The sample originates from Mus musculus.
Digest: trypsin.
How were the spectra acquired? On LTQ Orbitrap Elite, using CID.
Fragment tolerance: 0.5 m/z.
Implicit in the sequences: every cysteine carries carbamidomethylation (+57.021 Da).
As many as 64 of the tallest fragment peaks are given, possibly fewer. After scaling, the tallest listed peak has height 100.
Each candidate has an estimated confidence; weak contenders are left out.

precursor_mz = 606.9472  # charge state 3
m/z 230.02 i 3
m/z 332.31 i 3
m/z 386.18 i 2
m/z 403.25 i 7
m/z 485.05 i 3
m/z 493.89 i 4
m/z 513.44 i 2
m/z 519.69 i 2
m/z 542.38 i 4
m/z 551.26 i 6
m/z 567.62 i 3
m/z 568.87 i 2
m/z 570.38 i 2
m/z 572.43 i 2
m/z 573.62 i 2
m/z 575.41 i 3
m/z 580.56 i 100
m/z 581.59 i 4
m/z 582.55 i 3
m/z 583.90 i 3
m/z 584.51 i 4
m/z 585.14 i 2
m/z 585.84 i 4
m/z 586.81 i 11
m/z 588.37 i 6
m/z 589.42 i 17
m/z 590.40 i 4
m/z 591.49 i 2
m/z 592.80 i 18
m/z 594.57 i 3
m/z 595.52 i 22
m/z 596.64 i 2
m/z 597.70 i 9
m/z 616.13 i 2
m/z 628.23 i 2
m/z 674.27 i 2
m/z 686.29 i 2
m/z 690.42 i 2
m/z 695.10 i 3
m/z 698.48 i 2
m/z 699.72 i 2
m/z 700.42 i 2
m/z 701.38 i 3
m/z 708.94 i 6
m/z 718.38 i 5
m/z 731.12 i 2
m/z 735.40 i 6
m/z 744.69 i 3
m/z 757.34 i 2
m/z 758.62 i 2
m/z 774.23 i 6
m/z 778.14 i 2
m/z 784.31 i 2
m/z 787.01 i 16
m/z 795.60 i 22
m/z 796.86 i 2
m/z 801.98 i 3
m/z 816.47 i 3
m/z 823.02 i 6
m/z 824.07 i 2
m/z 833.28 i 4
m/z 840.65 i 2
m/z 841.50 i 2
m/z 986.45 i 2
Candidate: TQSKPEDEADEWAR(cit)R (strong)
Modified residues: citrullination on R14 | Formula: C75H115N23O30 | Explained intensity: 24% | Backbone bonds with an ion: 7 of 14 | Protein: LIM domain-binding protein 3 (Ldb3, Q9JKS4) | Protein positions: 249-263 | Protein's organism: Mus musculus | Measured neutral mass: 1817.820 Da | Order not fixed by the main ion series: T1-Q2, S3-A9
What each peak is:
m/z 230.02 i 3 ion b2
m/z 332.31 i 3 ion y2
m/z 386.18 i 2 ion unknown
m/z 403.25 i 7 ion y3
m/z 485.05 i 3 ion unknown
m/z 493.89 i 4 ion b9^2
m/z 513.44 i 2 ion unknown
m/z 519.69 i 2 ion unknown
m/z 542.38 i 4 ion unknown
m/z 551.26 i 6 ion b10^2
m/z 567.62 i 3 ion unknown
m/z 568.87 i 2 ion unknown
m/z 570.38 i 2 ion unknown
m/z 572.43 i 2 ion unknown
m/z 573.62 i 2 ion unknown
m/z 575.41 i 3 ion unknown
m/z 580.56 i 100 ion unknown
m/z 581.59 i 4 ion unknown
m/z 582.55 i 3 ion unknown
m/z 583.90 i 3 ion unknown
m/z 584.51 i 4 ion unknown
m/z 585.14 i 2 ion unknown
m/z 585.84 i 4 ion unknown
m/z 586.81 i 11 ion unknown
m/z 588.37 i 6 ion unknown
m/z 589.42 i 17 ion y4
m/z 590.40 i 4 ion y4 13C
m/z 591.49 i 2 ion unknown
m/z 592.80 i 18 ion unknown
m/z 594.57 i 3 ion unknown
m/z 595.52 i 22 ion unknown
m/z 596.64 i 2 ion unknown
m/z 597.70 i 9 ion unknown
m/z 616.13 i 2 ion unknown
m/z 628.23 i 2 ion unknown
m/z 674.27 i 2 ion unknown
m/z 686.29 i 2 ion unknown
m/z 690.42 i 2 ion unknown
m/z 695.10 i 3 ion unknown
m/z 698.48 i 2 ion unknown
m/z 699.72 i 2 ion unknown
m/z 700.42 i 2 ion unknown
m/z 701.38 i 3 ion y5-NH3
m/z 708.94 i 6 ion b12^2
m/z 718.38 i 5 ion y5
m/z 731.12 i 2 ion unknown
m/z 735.40 i 6 ion unknown
m/z 744.69 i 3 ion unknown
m/z 757.34 i 2 ion unknown
m/z 758.62 i 2 ion unknown
m/z 774.23 i 6 ion unknown
m/z 778.14 i 2 ion unknown
m/z 784.31 i 2 ion unknown
m/z 787.01 i 16 ion unknown
m/z 795.60 i 22 ion y13^2
m/z 796.86 i 2 ion unknown
m/z 801.98 i 3 ion unknown
m/z 816.47 i 3 ion unknown
m/z 823.02 i 6 ion b14^2
m/z 824.07 i 2 ion unknown
m/z 833.28 i 4 ion y6
m/z 840.65 i 2 ion unknown
m/z 841.50 i 2 ion unknown
m/z 986.45 i 2 ion b9